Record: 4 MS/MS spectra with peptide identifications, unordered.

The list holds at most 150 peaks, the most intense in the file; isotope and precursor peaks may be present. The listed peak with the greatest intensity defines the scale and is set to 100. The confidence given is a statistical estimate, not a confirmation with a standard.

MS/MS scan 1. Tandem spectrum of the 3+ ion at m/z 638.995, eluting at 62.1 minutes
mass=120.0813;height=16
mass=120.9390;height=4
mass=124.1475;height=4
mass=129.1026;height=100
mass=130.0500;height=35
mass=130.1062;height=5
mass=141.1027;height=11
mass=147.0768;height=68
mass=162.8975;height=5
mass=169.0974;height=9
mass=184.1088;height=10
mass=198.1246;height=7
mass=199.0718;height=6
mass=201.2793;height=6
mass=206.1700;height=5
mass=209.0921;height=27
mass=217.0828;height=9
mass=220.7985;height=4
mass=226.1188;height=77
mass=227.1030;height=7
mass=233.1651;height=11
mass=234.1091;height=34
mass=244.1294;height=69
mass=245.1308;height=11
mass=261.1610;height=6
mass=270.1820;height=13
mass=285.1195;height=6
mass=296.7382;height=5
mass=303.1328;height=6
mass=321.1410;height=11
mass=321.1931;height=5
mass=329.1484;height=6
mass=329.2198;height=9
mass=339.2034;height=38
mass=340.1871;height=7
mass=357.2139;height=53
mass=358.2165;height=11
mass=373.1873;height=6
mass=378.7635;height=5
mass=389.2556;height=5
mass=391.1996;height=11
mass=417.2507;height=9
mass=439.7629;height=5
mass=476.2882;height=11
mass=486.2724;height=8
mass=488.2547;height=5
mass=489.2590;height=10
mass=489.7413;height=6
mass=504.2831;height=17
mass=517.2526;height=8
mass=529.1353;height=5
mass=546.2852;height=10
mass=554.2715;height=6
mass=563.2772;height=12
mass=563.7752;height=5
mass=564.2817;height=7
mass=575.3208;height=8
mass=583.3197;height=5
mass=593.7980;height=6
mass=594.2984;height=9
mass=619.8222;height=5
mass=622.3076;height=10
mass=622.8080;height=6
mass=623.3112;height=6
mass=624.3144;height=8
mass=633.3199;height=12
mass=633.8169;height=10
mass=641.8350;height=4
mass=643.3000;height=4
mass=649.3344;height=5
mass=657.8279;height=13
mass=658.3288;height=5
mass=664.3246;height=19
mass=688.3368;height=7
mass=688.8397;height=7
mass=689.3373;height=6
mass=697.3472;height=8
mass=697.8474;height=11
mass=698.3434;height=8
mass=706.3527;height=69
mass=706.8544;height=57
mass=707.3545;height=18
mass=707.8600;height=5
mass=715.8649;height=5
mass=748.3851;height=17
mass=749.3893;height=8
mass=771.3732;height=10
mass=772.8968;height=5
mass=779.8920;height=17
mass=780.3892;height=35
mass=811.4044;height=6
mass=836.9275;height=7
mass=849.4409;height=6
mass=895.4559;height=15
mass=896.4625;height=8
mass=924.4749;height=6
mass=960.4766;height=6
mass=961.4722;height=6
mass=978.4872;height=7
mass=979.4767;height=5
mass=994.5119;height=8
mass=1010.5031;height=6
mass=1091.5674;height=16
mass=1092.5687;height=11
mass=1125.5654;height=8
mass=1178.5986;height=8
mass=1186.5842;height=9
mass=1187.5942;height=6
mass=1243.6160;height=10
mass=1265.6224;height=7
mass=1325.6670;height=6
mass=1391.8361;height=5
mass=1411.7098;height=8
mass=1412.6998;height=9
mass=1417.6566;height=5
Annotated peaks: 147.0768: y1+ +Q, 234.1091: y2+ +S, 321.1410: y3+ +S, 748.3851: y7+, 895.4559: y8+ +F, 1186.5842: y11+ +PGH, 593.7980: y11++, 1243.6160: y12+ +G, 622.3076: y12++, 657.8279: y13++ +A, 1411.7098: y14+ +P, 706.3527: y14++, 779.8920: y15++ +F, 244.1294: b2+ +DK, 357.2139: b3+ +I, 504.2831: b4+ +F, 130.0500: y1-NH3+, 217.0828: y2-NH3+, 303.1328: y3-H2O+, 697.3472: y14-H2O++, 697.8474: y14-NH3++, 771.3732: y15-NH3++, 226.1188: b2-H2O+, 227.1030: b2-NH3+, 339.2034: b3-H2O+, 340.1871: b3-NH3+, 486.2724: b4-H2O+, 583.3197: b5-H2O+, 329.2198: a3+, 476.2882: a4+, 633.3199: precursor-NH3+++, 141.1027: internal-PA-CO, 169.0974: internal-PA, 233.1651: internal-IF-CO, 245.1308: internal-FP, 261.1610: internal-IF, 358.2165: internal-IFP, 373.1873: internal-FPAG, 389.2556: internal-KIF, 517.2526: internal-PAGPGH, 120.0813: imm(F), 622.8080: y12++ isotope, 623.3112: y12++ 2nd isotope, 658.3288: y13++ isotope, 698.3434: y14-NH3++ isotope, 706.8544: y14++ isotope, 707.3545: y14++ 2nd isotope, 707.8600: y14++ 3rd isotope, 749.3893: y7+ isotope, 896.4625: y8+ isotope, 1187.5942: y11+ isotope
Proposed sequence: DKIFPAGPGHFGKEISSQ (confidence 99%)
PTMs: none
Molecular formula: C87H131N23O26
Cleavages seen: 11 of 17
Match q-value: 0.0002
Source protein: alpha-1,2-Mannosidase (LOC113495555, A0A7E5VP90)
Position in protein: 611-628
Precursor neutral mass: 1913.963 Da

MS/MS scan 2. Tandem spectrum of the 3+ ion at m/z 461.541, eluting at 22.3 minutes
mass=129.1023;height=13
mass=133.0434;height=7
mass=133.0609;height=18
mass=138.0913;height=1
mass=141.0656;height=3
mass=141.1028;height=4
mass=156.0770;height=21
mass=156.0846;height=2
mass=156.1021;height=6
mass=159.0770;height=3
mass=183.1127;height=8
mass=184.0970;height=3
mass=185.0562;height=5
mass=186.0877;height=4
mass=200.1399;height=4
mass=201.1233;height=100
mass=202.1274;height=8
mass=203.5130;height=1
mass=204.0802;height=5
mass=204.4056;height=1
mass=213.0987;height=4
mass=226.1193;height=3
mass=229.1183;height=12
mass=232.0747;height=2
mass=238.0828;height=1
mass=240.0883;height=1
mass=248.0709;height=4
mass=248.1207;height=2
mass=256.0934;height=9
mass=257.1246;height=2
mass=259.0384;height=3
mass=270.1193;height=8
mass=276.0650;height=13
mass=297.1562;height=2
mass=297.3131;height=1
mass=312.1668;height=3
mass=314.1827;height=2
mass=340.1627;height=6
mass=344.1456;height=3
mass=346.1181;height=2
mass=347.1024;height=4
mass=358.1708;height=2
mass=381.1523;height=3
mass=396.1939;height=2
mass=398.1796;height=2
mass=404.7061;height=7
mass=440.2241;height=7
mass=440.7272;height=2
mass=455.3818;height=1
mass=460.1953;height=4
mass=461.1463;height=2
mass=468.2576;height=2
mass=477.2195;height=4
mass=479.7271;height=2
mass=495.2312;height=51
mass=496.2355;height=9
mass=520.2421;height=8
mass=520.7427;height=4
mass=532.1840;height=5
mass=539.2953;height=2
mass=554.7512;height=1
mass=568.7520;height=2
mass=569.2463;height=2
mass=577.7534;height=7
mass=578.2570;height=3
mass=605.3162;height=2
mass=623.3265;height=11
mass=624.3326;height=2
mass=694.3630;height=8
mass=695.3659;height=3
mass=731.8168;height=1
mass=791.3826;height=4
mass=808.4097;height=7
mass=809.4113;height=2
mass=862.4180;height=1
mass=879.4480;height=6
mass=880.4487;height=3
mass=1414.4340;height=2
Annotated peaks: 156.0770: y1+ +H, 213.0987: y2+ +G, 270.1193: y3+ +G, 398.1796: y4+ +Q, 495.2312: y5+ +P, 248.1207: y5++, 623.3265: y6+ +K, 312.1668: y6++, 694.3630: y7+ +A, 808.4097: y8+ +N, 404.7061: y8++, 879.4480: y9+ +A, 440.2241: y9++, 520.2421: y10++ +C(+57.02), 577.7534: y11++ +D, 229.1183: b2+ +DL, 344.1456: b3+ +D, 381.1523: y4-NH3+, 791.3826: y8-NH3+, 396.1939: y8-NH3++, 862.4180: y9-NH3+, 568.7520: y11-H2O++, 569.2463: y11-NH3++, 201.1233: a2+, 186.0877: internal-AN, 200.1399: internal-AK, 204.0802: internal-C(+57.02)A-CO, 226.1193: internal-PQ, 232.0747: internal-C(+57.02)A, 248.0709: internal-DC(+57.02)-CO, 257.1246: internal-ANA, 276.0650: internal-DC(+57.02), 314.1827: internal-NAK, 340.1627: internal-PQGG, 346.1181: internal-C(+57.02)AN, 347.1024: internal-DC(+57.02)A, 461.1463: internal-DC(+57.02)AN, 133.0434: imm(C(cam)), 202.1274: a2+ isotope, 440.7272: y9++ isotope, 496.2355: y5+ isotope, 520.7427: y10++ isotope, 578.2570: y11++ isotope, 624.3326: y6+ isotope, 695.3659: y7+ isotope, 809.4113: y8+ isotope, 880.4487: y9+ isotope
Proposed sequence: DLDC(+57.02)ANAKPQGGH (confidence 99%)
PTMs: carbamidomethylation on C4
Molecular formula: C55H87N19O21S
Cleavages seen: 11 of 12
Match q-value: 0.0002
Source protein: RuvB-like helicase (LOC113495045, A0A7E5VM91)
Position in protein: 242-254
Precursor neutral mass: 1381.601 Da

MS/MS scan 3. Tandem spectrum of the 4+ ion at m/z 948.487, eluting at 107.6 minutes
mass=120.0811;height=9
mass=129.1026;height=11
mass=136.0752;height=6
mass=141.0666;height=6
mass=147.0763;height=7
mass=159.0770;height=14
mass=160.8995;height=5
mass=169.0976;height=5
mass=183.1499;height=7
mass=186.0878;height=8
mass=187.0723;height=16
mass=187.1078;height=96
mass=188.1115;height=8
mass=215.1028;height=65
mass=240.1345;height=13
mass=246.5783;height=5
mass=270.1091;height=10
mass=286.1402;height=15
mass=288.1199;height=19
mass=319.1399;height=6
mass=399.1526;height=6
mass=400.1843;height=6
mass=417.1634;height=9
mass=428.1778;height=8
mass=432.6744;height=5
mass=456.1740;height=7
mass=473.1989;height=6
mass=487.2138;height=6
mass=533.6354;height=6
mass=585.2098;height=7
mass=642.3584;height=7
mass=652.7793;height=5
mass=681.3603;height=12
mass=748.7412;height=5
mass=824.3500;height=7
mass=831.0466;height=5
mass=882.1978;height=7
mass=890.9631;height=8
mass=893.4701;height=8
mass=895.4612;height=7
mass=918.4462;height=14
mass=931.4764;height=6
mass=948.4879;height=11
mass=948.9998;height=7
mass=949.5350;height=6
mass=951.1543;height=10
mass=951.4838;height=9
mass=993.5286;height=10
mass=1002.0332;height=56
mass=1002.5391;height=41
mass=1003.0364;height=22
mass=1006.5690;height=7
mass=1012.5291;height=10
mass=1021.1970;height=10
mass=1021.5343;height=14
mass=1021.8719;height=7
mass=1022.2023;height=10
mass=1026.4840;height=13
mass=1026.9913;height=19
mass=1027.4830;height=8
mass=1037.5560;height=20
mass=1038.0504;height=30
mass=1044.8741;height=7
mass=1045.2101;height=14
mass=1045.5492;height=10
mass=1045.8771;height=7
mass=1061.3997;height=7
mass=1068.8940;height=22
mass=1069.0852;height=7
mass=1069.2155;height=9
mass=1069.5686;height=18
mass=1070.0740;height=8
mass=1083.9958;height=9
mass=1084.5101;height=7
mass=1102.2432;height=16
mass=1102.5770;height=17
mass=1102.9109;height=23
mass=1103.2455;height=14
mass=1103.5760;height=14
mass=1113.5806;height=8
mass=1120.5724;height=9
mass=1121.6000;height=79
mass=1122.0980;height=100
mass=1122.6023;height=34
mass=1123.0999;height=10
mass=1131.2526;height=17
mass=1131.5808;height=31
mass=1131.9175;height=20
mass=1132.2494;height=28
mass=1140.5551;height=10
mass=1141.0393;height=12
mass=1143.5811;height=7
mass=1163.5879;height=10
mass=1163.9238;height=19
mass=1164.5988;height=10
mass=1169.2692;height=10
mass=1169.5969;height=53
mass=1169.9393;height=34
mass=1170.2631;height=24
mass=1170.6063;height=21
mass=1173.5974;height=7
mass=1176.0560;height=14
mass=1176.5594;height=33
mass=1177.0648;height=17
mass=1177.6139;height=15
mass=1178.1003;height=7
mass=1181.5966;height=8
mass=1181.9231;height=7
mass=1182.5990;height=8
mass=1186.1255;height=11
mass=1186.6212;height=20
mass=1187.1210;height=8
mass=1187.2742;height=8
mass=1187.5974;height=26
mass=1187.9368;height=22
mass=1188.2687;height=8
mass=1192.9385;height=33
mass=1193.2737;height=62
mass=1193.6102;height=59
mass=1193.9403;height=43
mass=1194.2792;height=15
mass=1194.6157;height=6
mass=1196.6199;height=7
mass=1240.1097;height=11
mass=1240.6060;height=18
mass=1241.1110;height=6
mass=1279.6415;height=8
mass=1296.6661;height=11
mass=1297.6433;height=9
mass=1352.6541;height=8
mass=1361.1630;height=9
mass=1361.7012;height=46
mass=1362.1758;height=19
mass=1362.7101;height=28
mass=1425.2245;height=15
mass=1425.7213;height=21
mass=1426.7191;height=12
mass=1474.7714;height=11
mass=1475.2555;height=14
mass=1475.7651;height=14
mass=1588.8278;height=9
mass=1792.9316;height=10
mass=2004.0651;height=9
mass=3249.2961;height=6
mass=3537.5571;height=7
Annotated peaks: 147.0763: y1+ +Q, 918.4462: y17++, 1026.4840: y19++ +TD, 1083.9958: y20++ +D, 1140.5551: y21++ +L, 1176.0560: y22++ +A, 1240.1097: y23++ +K, 1296.6661: y24++ +I, 1361.1630: y25++ +E, 1425.2245: y26++ +K, 1474.7714: y27++ +V, 1021.1970: y28+++ +L, 1044.8741: y29+++ +A, 1102.2432: y31+++ +TA, 1131.2526: y32+++ +S, 1169.2692: y33+++ +N, 1192.9385: y34+++ +A, 215.1028: b2+ +DV, 286.1402: b3+ +A, 400.1843: b4+ +N, 487.2138: b5+ +S, 1069.2155: b30+++, 1352.6541: y25-NH3++, 1181.5966: b12-H2O+, 187.1078: a2+, 948.4879: precursor++++, 270.1091: internal-SEA-H2O, 288.1199: internal-SEA, 136.0752: imm(Y), 188.1115: a2+ isotope, 1021.5343: y28+++ isotope, 1021.8719: y28+++ 2nd isotope, 1022.2023: y28+++ 3rd isotope, 1026.9913: y19++ isotope, 1045.2101: y29+++ isotope, 1045.5492: y29+++ 2nd isotope, 1045.8771: y29+++ 3rd isotope, 1102.5770: y31+++ isotope, 1102.9109: y31+++ 2nd isotope, 1103.2455: y31+++ 3rd isotope, 1131.5808: y32+++ isotope, 1131.9175: y32+++ 2nd isotope, 1132.2494: y32+++ 3rd isotope, 1176.5594: y22++ isotope, 1177.0648: y22++ 2nd isotope, 1182.5990: b12-H2O+ isotope, 1193.2737: y34+++ isotope, 1193.6102: y34+++ 2nd isotope, 1193.9403: y34+++ 3rd isotope, 1240.6060: y23++ isotope, 1241.1110: y23++ 2nd isotope, 1425.7213: y26++ isotope
Proposed sequence: DVANSTAALVKEIKALDTDYSEANRARC(+57.02)AAATGPLQ (confidence 90%)
PTMs: carbamidomethylation on C28
Molecular formula: C159H264N48O57S
Cleavages seen: 18 of 35
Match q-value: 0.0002
Source protein: Talin-1 isoform X1 (LOC113499982, A0A7E5W6Y1)
Position in protein: 1548-1583
Precursor neutral mass: 3789.919 Da

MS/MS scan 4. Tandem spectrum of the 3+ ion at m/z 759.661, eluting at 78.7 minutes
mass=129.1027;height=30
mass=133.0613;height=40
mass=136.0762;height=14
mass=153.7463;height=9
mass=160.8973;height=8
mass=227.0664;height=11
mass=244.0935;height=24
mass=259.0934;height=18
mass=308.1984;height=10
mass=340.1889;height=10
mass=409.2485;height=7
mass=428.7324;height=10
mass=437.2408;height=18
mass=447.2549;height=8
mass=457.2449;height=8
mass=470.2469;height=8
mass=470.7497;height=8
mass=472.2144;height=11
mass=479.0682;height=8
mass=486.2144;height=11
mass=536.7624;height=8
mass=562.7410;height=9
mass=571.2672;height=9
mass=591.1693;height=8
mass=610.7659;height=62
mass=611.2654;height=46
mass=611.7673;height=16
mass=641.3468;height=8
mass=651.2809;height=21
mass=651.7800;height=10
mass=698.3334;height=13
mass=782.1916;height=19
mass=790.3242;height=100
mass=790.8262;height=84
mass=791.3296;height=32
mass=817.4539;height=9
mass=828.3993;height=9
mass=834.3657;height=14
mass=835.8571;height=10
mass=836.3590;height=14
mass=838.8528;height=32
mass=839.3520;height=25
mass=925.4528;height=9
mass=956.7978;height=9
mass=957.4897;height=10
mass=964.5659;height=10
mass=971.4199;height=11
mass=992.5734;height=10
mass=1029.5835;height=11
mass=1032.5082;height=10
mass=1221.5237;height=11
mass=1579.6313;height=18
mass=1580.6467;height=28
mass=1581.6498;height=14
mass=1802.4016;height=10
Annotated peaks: 133.0613: y1+ +N, 698.3334: y6+, 834.3657: b7+, 971.4199: b8+ +H, 486.2144: b8++, 571.2672: b10++ +LG, 651.2809: b11++ +C(+57.02), 1579.6313: b13+ +YD, 790.3242: b13++, 838.8528: b14++ +P, 244.0935: y2-H2O+, 259.0934: internal-EE, 308.1984: internal-PPL, 340.1889: internal-PLE, 437.2408: internal-PPLE, 136.0762: imm(Y), 651.7800: b11++ isotope, 790.8262: b13++ isotope, 791.3296: b13++ 2nd isotope, 839.3520: b14++ isotope, 1580.6467: b13+ isotope, 1581.6498: b13+ 2nd isotope
Proposed sequence: DRC(+57.02)PASFHLGC(+57.02)YDPPLEEN (confidence 90%)
PTMs: carbamidomethylation on C3 and carbamidomethylation on C11
Molecular formula: C97H141N27O33S2
Cleavages seen: 7 of 18
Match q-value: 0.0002
Source protein: PHD finger protein 12 (LOC113503121, A0A7E5WKU5)
Position in protein: 67-85
Precursor neutral mass: 2275.961 Da

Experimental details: organism=Trichoplusia ni. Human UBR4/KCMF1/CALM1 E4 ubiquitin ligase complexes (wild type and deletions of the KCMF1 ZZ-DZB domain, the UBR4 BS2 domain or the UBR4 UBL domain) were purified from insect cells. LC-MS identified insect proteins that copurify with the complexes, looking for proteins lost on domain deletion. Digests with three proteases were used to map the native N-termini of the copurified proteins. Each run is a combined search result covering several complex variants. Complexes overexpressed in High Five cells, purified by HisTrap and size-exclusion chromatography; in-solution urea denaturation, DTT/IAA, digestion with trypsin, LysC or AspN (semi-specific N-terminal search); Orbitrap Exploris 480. The sample: strain: High Five cells; material: purified recombinant human UBR4/KCMF1/CALM1 complex with copurified insect proteins; extract: HisTrap affinity and size-exclusion purification. The peptides come from proteins digested with Asp-N. The instrument was Orbitrap Exploris 480, and the fragmentation method was HCD.